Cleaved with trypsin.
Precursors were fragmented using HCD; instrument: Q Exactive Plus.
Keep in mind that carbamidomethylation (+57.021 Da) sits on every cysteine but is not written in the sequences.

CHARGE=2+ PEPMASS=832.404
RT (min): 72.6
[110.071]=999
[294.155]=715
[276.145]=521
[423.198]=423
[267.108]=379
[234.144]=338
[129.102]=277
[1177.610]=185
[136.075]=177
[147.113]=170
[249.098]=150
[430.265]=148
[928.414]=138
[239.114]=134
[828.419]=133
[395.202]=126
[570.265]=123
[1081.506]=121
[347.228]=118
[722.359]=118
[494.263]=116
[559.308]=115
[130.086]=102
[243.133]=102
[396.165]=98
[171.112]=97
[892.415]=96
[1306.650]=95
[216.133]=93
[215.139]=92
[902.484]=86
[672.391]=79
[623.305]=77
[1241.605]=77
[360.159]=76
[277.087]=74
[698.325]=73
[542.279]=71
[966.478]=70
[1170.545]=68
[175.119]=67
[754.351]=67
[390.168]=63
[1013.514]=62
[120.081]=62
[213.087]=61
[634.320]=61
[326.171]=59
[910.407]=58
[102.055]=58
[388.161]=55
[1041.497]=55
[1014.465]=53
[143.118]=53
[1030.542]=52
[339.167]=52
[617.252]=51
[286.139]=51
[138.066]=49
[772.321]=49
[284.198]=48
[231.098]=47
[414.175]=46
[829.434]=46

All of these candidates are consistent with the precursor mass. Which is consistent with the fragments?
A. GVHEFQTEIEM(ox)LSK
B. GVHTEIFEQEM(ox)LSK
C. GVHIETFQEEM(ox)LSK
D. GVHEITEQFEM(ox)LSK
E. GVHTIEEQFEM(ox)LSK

It's A: GVHEFQTEIEM(ox)LSK. A count of matched b and y ions gives 15 for A, 10 for B, 9 for C, 11 for D and 10 for E.

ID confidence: near certain
Peak identities:
  147.113 y1 +K
  234.144 y2 +S
  347.228 y3 +L
  494.263 y4 +M(ox)
  623.305 y5 +E
  966.478 y8 +TEI
  1241.605 y10 +FQ
  754.351 y12 2+ +HE
  294.155 b3 +GVH
  423.198 b4 +E
  570.265 b5 +F
  698.325 b6 +Q
  928.414 b8 +TE
  1041.497 b9 +I
  1170.545 b10 +E
  130.086 y1-NH3
  216.133 y2-H2O
  430.265 y4-CH4SO
  559.308 y5-CH4SO
  672.391 y6-CH4SO
  902.484 y8-CH4SO
  1030.542 y9-CH4SO
  1177.610 y10-CH4SO
  1306.650 y11-CH4SO
  722.359 y12-CH4SO 2+
  276.145 b3-H2O
  910.407 b8-H2O
  129.102 a2
  395.202 a4
  213.087 TE-H2O internal
  215.139 EI-CO internal
  231.098 TE internal
  239.114 HE-CO internal
  243.133 EI internal
  249.098 HE-H2O internal
  267.108 HE internal
  390.168 IEM(ox) internal
  396.165 HEF-H2O internal
  414.175 HEF internal
  102.055 imm(E)
  110.071 imm(H)
  120.081 imm(F)